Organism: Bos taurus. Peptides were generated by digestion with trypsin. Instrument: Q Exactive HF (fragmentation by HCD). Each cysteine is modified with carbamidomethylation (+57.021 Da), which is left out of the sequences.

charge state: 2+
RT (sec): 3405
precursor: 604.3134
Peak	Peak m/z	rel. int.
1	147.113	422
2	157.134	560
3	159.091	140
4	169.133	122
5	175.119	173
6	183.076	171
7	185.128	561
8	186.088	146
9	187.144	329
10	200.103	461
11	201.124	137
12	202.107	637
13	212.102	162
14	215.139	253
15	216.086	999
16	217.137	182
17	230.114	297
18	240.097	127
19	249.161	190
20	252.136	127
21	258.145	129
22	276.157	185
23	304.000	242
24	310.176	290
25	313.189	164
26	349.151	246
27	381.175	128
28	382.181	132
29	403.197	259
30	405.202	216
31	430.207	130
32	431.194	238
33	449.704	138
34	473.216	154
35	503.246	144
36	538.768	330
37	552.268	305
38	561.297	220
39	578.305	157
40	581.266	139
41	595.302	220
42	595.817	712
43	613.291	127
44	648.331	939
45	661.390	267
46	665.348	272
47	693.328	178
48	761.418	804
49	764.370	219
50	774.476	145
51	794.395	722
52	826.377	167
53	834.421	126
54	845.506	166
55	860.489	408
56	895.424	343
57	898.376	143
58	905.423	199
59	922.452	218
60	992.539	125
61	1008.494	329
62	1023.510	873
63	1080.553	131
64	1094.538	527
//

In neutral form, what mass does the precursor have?
1206.612 Da, obtained as 2 × (m/z − 1.00728).

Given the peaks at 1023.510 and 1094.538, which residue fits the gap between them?
The difference is 71.028, which corresponds to alanine (A), residue mass 71.037.

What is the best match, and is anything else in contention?
IATQELFEEK [99%]

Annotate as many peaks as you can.
147.113 y1 | 157.134 a2 | 185.128 b2 | 258.145 y2-18 | 276.157 y2 | 405.202 y3 | 503.246 y8-18^2 | 538.768 y9-18^2 | 552.268 y4 | 595.302 parent-18^2 | 648.331 y5-17 | 665.348 y5 | 794.395 y6 | 905.423 y7-17 | 922.452 y7 | 1023.510 y8 | 1094.538 y9
Another precursor seems to contribute: AQLMADFQAGR [z=2] - 175.119 y1 | 200.103 b2 | 313.189 b3 | 578.305 y5 | 693.328 y6 | 764.370 y7 | 1008.494 y9